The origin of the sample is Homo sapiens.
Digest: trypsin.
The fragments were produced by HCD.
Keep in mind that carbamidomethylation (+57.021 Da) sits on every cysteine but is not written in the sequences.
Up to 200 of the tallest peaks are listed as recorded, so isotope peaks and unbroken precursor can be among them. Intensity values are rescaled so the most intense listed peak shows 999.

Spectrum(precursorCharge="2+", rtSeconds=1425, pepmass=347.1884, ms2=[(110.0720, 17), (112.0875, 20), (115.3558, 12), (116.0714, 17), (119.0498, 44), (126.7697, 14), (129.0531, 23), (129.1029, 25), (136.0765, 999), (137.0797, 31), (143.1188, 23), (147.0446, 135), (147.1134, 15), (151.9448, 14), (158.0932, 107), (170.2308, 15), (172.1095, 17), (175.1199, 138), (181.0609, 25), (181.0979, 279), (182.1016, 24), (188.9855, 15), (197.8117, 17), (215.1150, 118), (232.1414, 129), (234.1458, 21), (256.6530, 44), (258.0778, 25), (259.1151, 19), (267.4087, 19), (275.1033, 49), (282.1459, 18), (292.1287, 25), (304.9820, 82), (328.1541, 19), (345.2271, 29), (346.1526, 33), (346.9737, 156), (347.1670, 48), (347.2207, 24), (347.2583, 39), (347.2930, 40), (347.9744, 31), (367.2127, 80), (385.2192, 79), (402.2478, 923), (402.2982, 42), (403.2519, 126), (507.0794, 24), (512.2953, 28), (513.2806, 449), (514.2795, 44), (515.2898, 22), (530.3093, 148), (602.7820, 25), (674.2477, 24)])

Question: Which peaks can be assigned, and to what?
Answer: y1 +R 175.1199, y2 +G 232.1414, y3 +L 345.2271, y4 +G 402.2478, y5 +Q 530.3093, b2 +YQ 292.1287, y1-17 158.0932, y2-17 215.1150, y4-17 385.2192, y5-17 513.2806, b2-17 275.1033, immonium R-17 112.0875, immonium Y 136.0765, immonium Y 13C 137.0797, y4 13C 403.2519, y5-17 13C 514.2795

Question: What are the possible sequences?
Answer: YQGLGR
Est. probability: 99%
Could also be: n/a

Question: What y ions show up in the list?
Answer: y1, y2, y3, y4 and y5.